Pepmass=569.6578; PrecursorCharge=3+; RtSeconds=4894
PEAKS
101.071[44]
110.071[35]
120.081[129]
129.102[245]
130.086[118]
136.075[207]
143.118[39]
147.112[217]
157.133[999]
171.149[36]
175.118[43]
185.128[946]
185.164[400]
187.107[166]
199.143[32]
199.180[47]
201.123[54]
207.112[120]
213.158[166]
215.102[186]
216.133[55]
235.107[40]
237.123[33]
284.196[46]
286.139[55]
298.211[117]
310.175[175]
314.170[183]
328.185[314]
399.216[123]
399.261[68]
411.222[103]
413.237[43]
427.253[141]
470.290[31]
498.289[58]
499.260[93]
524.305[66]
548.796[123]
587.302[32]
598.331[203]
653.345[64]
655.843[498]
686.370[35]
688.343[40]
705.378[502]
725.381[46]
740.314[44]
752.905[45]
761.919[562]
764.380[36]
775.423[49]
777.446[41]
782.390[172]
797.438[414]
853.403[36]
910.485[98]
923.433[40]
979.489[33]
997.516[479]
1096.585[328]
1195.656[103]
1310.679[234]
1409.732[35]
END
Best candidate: LALVDVVSKEELTYK, 0.99
Mods: none
Chemical formula: C78H131N17O25
Calculated mass: 1705.9502 Da
Precursor mass error: +0.8 ppm
Share of listed intensity explained: 86%
Bond coverage: 14 of 14
Protein match: 4-coumarate--CoA ligase (AXG93_1513s1030, A0A176W9L3)
Location: 57-71
Organism: Marchantia polymorpha
Marked peaks:
a2 157.133
b2 185.128
y13^2 761.919
y12^2 705.378
y11^2 655.843
y8 997.516
y14^2 797.438
internal-LV-CO 185.164
y9 1096.585
internal-LVD 328.185
y1-H2O 129.102
y11 1310.679
y1 147.112
imm Y 136.075
y10^2 598.331
internal-VD 215.102
internal-VDV 314.170
y2 310.175
y6 782.390
internal-VS 187.107
internal-LV 213.158
internal-LVDV 427.253
y9^2 548.796
y1-NH3 130.086
b3 298.211
y3 411.222
y10 1195.656
y7 910.485
y8^2 499.260
y4 524.305
y5 653.345
internal-SK 216.133
internal-ALV 284.196
internal-VDVV 413.237
internal-VV-CO 171.149
y6-H2O 764.380
internal-VV 199.143

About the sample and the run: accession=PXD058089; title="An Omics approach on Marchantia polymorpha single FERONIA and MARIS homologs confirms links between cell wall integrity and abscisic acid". organism=Marchantia polymorpha. Recorded for this sample: run type: fraction series; material: thallus with rhizoids; pooled conditions: Tak-1, Tak-2, Mpfer-1, Mpmri-1; extract: strong cation exchange fractionation; fraction: SCX fraction 8. The proteins had been digested by trypsin. Run on Q Exactive Plus, fragmented with HCD.